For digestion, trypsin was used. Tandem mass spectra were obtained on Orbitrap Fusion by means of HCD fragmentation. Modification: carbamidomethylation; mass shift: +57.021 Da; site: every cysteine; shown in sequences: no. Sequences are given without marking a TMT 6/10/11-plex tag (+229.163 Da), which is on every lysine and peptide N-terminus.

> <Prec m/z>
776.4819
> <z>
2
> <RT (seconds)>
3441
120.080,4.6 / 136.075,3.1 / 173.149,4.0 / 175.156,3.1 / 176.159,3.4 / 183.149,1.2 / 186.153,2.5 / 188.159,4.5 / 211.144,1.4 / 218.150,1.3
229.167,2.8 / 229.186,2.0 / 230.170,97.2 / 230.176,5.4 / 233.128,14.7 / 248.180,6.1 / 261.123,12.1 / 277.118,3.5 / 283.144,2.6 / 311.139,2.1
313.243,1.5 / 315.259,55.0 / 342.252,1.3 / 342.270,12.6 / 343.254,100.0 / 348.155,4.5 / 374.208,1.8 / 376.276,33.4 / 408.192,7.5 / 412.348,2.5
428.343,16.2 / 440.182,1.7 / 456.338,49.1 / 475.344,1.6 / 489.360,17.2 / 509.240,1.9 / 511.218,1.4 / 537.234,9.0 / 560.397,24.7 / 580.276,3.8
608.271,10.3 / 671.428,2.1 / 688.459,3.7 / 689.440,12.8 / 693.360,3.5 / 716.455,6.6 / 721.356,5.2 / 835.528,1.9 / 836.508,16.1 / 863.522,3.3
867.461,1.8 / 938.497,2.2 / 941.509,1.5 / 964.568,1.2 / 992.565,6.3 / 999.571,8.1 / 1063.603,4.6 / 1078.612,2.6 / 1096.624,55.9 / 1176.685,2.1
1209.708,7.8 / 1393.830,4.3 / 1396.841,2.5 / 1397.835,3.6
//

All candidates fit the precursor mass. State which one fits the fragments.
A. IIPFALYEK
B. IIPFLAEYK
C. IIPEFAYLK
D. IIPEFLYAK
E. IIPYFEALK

E fits best.

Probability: 99%
Assignments: 120.08 is imm. F, 136.08 is imm. Y, 183.15 is int IP-28, 211.14 is int IP, 230.17 is tag ion, 233.13 is int PY-28, 261.12 is int PY, 277.12 is int FE, 283.14 is int YF-28, 311.14 is int YF, 315.26 is a1, 343.25 is b1, 348.16 is int FEA, 374.21 is int IPY, 376.28 is y1, 408.19 is int PYF, 428.34 is a2, 440.18 is int YFE, 456.34 is b2, 489.36 is y2, 511.22 is int YFEA, 537.23 is int PYFE, 560.40 is y3, 608.27 is int PYFEA, 671.43 is y4-18, 688.46 is a4, 689.44 is y4, 716.46 is b4, 721.36 is int PYFEAL, 835.53 is a5, 836.51 is y5, 863.52 is b5, 964.57 is a6, 992.57 is b6, 999.57 is y6, 1063.60 is b7, 1078.61 is y7-18, 1096.62 is y7, 1176.69 is b8, 1209.71 is y8